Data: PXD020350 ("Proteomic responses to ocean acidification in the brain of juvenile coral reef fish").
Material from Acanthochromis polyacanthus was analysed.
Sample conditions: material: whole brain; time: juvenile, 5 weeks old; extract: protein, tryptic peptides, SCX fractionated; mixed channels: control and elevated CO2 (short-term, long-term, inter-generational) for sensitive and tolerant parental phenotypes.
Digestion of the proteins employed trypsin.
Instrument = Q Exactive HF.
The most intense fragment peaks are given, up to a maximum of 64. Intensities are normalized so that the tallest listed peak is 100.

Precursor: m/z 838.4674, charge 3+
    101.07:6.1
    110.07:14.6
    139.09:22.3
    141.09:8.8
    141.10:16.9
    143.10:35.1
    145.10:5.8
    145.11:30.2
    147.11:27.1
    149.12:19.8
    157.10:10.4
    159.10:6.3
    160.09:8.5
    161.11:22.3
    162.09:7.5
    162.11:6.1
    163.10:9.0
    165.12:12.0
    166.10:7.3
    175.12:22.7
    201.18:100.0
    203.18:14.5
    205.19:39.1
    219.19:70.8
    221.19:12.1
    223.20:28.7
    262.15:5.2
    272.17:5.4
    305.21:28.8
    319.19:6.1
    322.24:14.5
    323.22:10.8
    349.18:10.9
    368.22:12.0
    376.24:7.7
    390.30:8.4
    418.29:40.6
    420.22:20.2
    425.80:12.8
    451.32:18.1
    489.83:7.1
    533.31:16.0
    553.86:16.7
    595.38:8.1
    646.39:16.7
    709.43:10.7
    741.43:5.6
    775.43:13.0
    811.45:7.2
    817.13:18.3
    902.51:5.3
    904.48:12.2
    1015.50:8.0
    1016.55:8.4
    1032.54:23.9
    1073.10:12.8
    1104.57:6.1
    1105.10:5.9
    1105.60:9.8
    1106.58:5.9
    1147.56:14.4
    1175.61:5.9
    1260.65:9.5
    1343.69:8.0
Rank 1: [iTRAQ8plex]-LK[iTRAQ8plex]QQM[Oxidation]LDQEELLASSR
Certainty: 99%
Theoretical neutral mass: 2512.3780 Da | Precursor error: +0.9 ppm | Explained intensity: 29% | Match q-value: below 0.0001 | Observed mass: 2512.380 Da | Stretches of unproven order: none
Labelled peaks:
- 101.07: immonium Q
- 175.12: y1
- 262.15: y2
- 349.18: y3
- 390.30: a1
- 418.29: b1
- 420.22: y4
- 425.80: b2²⁺
- 489.83: b3²⁺
- 533.31: y5
- 553.86: b4²⁺
- 646.39: y6
- 741.43: b7²⁺
- 775.43: y7
- 817.13: precursor-CH4SO³⁺
- 904.48: y8
- 1015.50: y9-NH3
- 1032.54: y9
- 1147.56: y10
- 1260.65: y11
- 1343.69: y12-CH4SO